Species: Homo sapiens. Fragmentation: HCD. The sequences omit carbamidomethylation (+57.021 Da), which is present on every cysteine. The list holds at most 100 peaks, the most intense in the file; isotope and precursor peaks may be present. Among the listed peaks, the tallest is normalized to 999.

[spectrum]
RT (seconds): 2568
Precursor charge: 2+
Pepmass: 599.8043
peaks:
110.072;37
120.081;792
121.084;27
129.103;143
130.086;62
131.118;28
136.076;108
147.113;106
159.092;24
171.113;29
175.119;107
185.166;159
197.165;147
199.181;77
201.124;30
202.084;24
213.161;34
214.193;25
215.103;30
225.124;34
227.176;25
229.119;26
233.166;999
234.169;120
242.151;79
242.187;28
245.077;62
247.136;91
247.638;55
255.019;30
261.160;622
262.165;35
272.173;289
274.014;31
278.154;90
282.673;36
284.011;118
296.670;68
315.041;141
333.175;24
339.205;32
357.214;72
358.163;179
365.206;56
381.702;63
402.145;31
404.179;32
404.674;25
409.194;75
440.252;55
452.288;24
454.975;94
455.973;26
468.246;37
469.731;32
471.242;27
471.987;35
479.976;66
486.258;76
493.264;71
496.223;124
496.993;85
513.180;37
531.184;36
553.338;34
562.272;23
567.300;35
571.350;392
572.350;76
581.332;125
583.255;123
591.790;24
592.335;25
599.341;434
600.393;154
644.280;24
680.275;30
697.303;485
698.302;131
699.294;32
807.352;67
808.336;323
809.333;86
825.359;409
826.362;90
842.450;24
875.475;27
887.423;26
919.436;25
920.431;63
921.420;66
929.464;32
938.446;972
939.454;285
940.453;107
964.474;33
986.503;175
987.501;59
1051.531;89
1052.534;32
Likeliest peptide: FLLQNSSMMK
P(correct): 99%
Modifications: none
Chemical formula: C52H87N13O15S2
Precursor mass error: +4.5 ppm
Share of listed intensity explained: 59%
Cleavages seen: 9 of 9
Protein match: Two pore channel protein 2 (TPCN2, Q8NHX9)
Position in protein: 194-203
Stretches of unproven order: none
Matched peaks: y1 = 147.113, y2 = 278.154, y3 = 409.194, y4 = 496.223, y5 = 583.255, y6 = 697.303, y7 = 825.359, y8 = 938.446, y8^2 = 469.731, y9 = 1051.531, b2 = 261.160, y1-18 = 129.103, y1-17 = 130.086, y6-17 = 680.275, y7-18 = 807.352, y7-17 = 808.336, y7-18^2 = 404.179, y7-17^2 = 404.674, y8-18 = 920.431, y8-17 = 921.420, a2 = 233.166, internal-LL-28 = 199.181, internal-NS = 202.084, internal-LL = 227.176, internal-LQ = 242.151, Imm-F = 120.081, Imm-F M+1 = 121.084, a2 M+1 = 234.169, b2 M+1 = 262.165, y6 M+1 = 698.302, y7-17 M+1 = 809.333, y7 M+1 = 826.362, y8 M+1 = 939.454, y8 M+2 = 940.453, y9 M+1 = 1052.534